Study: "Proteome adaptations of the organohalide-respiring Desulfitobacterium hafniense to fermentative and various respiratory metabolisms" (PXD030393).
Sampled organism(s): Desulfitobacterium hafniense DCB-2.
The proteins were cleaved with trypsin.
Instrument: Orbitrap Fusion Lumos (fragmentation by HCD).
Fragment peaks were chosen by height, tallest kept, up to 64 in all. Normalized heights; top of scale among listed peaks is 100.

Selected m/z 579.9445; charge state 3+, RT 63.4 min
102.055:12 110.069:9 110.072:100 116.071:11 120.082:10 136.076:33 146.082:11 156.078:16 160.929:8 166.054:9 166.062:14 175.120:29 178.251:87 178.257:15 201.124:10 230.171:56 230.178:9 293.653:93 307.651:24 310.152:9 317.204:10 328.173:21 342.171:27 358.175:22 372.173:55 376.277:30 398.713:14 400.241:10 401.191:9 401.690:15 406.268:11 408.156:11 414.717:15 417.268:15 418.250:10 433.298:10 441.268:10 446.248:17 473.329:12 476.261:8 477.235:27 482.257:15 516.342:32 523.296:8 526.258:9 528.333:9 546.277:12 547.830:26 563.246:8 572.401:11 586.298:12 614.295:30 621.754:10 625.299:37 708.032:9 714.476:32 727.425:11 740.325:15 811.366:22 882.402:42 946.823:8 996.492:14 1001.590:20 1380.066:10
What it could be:
#1 [+229.1629]-SC[+57.0215]HEIAADLSM[+31.9898]SR | fairly high
PTMs: a TMT 6/10/11-plex tag on the N-terminus, carbamidomethylation on C2 and dioxidation on M11; Chemical formula: C66[13C]4H117N20[15N]O26S2; Matched intensity: 36%; Organism: Desulfitobacterium hafniense; Order not shown by the fragments: L9-S12
Fragment matches:
102.055 12 imm E
110.069 9 ?
110.072 100 imm H
116.071 11 ?
120.082 10 ?
136.076 33 ?
146.082 11 ?
156.078 16 ?
160.929 8 ?
166.054 9 ?
166.062 14 ?
175.120 29 y1
178.251 87 ?
178.257 15 ?
201.124 10 ?
230.171 56 tag ion
230.178 9 ?
293.653 93 ?
307.651 24 b3++
310.152 9 ?
317.204 10 b1
328.173 21 ?
342.171 27 ?
358.175 22 ?
372.173 55 b4++
376.277 30 ?
398.713 14 ?
400.241 10 ?
401.191 9 ?
401.690 15 ?
406.268 11 ?
408.156 11 y3-NH3
414.717 15 ?
417.268 15 ?
418.250 10 ?
433.298 10 ?
441.268 10 ?
446.248 17 ?
473.329 12 ?
476.261 8 ?
477.235 27 b2
482.257 15 ?
516.342 32 ?
523.296 8 ?
526.258 9 ?
528.333 9 ?
546.277 12 ?
547.830 26 ?
563.246 8 ?
572.401 11 ?
586.298 12 a3
614.295 30 b3
621.754 10 ?
625.299 37 y5
708.032 9 ?
714.476 32 ?
727.425 11 ?
740.325 15 y6
811.366 22 y7
882.402 42 y8
946.823 8 ?
996.492 14 ?
1001.590 20 ?
1380.066 10 ?